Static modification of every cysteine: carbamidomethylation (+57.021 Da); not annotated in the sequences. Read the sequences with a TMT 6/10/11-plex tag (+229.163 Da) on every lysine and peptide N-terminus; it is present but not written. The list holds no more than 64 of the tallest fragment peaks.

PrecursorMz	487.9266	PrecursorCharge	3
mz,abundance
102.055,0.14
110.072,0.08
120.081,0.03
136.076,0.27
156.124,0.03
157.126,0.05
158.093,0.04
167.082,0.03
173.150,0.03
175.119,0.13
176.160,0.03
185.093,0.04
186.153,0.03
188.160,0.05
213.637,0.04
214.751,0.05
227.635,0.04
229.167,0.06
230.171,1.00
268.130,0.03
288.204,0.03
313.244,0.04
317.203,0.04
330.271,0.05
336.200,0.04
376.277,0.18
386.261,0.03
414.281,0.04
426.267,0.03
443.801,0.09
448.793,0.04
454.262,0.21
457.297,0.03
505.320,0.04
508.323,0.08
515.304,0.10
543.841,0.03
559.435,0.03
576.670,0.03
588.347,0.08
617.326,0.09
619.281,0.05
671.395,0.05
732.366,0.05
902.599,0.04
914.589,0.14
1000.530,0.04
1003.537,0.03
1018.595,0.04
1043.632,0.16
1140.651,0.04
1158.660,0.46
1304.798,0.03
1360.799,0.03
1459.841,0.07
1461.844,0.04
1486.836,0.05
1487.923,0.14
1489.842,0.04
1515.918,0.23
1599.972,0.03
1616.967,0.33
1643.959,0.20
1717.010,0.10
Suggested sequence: SHYLLNESNR - confident
Elemental formula: C60[13C]4H101N18[15N]O20 | Theoretical neutral mass: 1460.7575 Da | Matched intensity: 37% | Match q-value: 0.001 | Protein's organism: Homo sapiens | Precursor neutral mass: 1460.758 Da
Identified fragments:
230.171 tag ion
136.076 Y immonium
454.262 b2
102.055 E immonium
175.119 y1
617.326 b3
110.072 H immonium
619.281 y5
732.366 y6
317.203 b1
158.093 y1-NH3
227.635 b2^2
426.267 a2

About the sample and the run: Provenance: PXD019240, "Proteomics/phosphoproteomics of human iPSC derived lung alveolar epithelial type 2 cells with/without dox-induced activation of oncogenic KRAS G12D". Source species: Homo sapiens. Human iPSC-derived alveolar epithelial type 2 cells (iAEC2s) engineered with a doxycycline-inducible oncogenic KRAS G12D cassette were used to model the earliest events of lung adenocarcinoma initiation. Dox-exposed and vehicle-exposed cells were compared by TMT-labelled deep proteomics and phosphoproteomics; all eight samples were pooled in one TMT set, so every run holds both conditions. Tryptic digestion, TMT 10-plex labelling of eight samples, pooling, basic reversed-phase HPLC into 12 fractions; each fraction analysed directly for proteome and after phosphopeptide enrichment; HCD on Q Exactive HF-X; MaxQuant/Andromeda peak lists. Sample conditions: strain: iPSC line with NKX2-1 GFP and SFTPC tdTomato reporters; material: iPSC-derived alveolar epithelial type 2 cells; genotype: doxycycline-inducible KRAS G12D in AAVS1; extract: whole proteome; tmt mix: doxycycline vs vehicle. Proteins were proteolysed with trypsin. What were the spectra measured on? Q Exactive HF-X. Fragment peaks have been charge-reduced to 1+ wherever their charge could be determined.